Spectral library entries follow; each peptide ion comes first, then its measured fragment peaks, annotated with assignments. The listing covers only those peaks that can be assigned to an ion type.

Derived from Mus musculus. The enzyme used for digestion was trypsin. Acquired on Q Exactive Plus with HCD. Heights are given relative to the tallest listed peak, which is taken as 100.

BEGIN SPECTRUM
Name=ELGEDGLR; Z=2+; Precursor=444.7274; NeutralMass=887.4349
m/z           intensity [%] assignment
84.045        19            imm E-H2O
86.097        100           imm L/I
102.055       26            a1
158.092       5             y1-NH3
175.119       32            y1
215.139       57            a2
225.123       24            b2-H2O
243.134       7             b2
284.087       4             internal GED-H2O
288.203       11            y2
302.098       5             internal GED
345.224       41            y3
460.250       50            y4
571.284       6             y5-H2O
589.296       7             y5
628.302       7             y6-H2O
646.314       64            y6
END SPECTRUM
Confidence: 90%